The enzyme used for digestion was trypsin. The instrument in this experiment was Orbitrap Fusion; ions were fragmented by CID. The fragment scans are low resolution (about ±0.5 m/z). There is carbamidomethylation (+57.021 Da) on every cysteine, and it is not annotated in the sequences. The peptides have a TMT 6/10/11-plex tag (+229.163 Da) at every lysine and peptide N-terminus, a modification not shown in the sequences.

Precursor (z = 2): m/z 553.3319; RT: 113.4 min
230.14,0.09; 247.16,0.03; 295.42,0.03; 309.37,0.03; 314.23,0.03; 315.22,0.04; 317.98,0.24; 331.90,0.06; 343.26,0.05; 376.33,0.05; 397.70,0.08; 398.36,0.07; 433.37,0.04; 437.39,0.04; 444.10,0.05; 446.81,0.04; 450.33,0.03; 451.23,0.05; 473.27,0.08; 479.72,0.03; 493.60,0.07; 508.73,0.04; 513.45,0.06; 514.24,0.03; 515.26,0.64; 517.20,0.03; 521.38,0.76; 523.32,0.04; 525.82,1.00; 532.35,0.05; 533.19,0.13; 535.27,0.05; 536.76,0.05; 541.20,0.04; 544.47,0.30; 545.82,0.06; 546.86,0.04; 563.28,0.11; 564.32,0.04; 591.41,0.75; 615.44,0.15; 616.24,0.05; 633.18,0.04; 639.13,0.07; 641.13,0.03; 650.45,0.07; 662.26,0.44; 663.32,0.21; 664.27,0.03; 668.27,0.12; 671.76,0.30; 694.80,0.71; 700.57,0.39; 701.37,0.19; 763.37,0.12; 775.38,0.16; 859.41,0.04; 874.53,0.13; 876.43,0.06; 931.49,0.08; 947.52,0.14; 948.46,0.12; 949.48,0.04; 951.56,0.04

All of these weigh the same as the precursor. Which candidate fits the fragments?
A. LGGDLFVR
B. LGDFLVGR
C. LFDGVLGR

B, peptide LGDFLVGR.

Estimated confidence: high, 99%
Ion assignments: 591.41 [y5], 763.37 [y7], 343.26 [b1], 515.26 [b3], 662.26 [b4], 775.38 [b5], 874.53 [b6], 931.49 [b7], 314.23 [y3-NH3], 315.22 [a1], 544.47 [p-H2O(2+)], 663.32 [b4 13C]